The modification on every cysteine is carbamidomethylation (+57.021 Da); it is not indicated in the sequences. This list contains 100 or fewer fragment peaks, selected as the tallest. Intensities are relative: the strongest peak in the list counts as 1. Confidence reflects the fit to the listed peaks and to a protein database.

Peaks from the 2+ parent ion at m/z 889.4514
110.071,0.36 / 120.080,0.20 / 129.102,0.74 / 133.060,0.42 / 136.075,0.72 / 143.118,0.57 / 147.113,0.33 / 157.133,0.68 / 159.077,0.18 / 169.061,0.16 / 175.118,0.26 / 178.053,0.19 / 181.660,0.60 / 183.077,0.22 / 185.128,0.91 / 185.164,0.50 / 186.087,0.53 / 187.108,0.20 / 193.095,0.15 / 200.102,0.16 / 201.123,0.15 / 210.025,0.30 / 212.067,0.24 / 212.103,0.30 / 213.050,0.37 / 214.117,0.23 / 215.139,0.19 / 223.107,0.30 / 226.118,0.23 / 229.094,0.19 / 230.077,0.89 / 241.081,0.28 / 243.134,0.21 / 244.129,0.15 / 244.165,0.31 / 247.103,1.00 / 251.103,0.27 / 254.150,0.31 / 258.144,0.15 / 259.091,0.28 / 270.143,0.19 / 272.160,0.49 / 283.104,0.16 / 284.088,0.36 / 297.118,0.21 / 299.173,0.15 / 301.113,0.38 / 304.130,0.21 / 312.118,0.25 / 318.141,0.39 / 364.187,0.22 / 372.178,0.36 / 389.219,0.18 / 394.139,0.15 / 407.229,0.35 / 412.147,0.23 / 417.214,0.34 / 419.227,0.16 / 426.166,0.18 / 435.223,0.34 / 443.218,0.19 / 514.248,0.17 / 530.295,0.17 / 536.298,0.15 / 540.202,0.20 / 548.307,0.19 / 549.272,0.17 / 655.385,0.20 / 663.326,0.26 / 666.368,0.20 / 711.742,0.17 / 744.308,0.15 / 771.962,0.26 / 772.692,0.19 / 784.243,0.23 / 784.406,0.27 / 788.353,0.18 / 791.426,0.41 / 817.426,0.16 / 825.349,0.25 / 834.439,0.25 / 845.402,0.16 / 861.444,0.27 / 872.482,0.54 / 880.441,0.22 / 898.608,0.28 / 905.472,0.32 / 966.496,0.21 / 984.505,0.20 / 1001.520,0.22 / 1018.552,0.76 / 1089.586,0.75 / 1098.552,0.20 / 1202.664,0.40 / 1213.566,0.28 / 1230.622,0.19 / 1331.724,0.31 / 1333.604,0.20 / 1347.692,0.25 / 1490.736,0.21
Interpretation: LASYLDKVQALEEANN (prob. 99%)
PTMs: none; Error: -0.6 ppm; Cleavages seen: 13 of 15; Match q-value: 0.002; Organism: Homo sapiens; Neutral mass: 1776.888 Da; Stretches of unproven order: L1-A2, V8-Q9
Assignments: 133.060 is y1 | 136.075 is Y immonium | 157.133 is a2 | 159.077 is internal-AS | 185.128 is b2 | 186.087 is internal-AN | 200.102 is internal-QA | 215.139 is internal-LE-CO | 223.107 is internal-SY-CO | 229.094 is y2-H2O | 230.077 is y2-NH3 | 241.081 is internal-EE-H2O | 243.134 is internal-LE | 244.129 is internal-DK | 244.165 is a3 | 247.103 is y2 | 251.103 is internal-SY | 254.150 is b3-H2O | 259.091 is internal-EE | 272.160 is b3 | 299.173 is internal-VQA | 301.113 is y3-NH3 | 318.141 is y3 | 364.187 is internal-SYL | 372.178 is internal-LEE | 407.229 is a4 | 417.214 is b4-H2O | 435.223 is b4 | 530.295 is b5-H2O | 536.298 is b10-H2O^2+ | 548.307 is b5 | 663.326 is b6 | 666.368 is b12^2+ | 791.426 is b7 | 872.482 is b8-H2O | 880.441 is precursor-H2O^2+ | 1001.520 is b9-NH3 | 1018.552 is b9 | 1089.586 is b10 | 1098.552 is y10-NH3 | 1202.664 is b11 | 1213.566 is y11-NH3 | 1331.724 is b12

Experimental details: The analysed material came from Mus musculus. Conditions of this sample: material: keratinocytes; genotype: Cre-inducible TurboID-MAP3K1 transgenic. Digested with trypsin. Setup: Orbitrap Eclipse, HCD.